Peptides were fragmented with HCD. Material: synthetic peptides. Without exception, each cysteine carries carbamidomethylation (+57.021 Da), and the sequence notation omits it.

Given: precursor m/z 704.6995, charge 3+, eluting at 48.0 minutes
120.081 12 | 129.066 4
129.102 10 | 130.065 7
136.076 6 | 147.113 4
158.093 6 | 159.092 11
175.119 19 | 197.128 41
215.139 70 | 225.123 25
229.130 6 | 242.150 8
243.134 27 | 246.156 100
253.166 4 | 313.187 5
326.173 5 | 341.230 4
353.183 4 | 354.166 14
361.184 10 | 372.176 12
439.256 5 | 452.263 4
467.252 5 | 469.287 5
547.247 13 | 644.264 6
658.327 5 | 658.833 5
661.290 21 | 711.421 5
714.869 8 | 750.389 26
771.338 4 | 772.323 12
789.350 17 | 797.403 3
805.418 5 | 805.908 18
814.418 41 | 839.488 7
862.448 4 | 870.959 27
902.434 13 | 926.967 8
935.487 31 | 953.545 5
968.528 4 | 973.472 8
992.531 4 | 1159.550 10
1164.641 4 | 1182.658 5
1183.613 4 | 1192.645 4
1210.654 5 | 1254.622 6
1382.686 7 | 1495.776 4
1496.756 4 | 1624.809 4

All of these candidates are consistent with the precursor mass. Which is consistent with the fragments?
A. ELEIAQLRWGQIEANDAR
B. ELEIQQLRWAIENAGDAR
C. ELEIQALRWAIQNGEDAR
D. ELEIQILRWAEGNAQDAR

C, namely ELEIQALRWAIQNGEDAR.

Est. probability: 0.99
Interpreted peaks: y1 = 175.119; y2 = 246.156; y3 = 361.184; y5 = 547.247; y6 = 661.290; y7 = 789.350; y8 = 902.434; y9 = 973.472; y10 = 1159.550; y11++ = 658.327; y12++ = 714.869; y13++ = 750.389; y14++ = 814.418; y15++ = 870.959; y16++ = 935.487; b2 = 243.134; b3 = 372.176; b8 = 953.545; b10 = 1210.654; y1-NH3 = 158.093; y2-NH3 = 229.130; y6-NH3 = 644.264; y7-H2O = 771.338; y7-NH3 = 772.323; y14-H2O++ = 805.418; y14-NH3++ = 805.908; y15-NH3++ = 862.448; y16-NH3++ = 926.967; b2-H2O = 225.123; b3-H2O = 354.166; b4-H2O = 467.252; b10-H2O = 1192.645; a2 = 215.139; a10 = 1182.658; IQ internal = 242.150; IQA internal = 313.187; ALR internal = 341.230; QALR internal = 469.287; imm. W = 159.092; y11++ M+1 = 658.833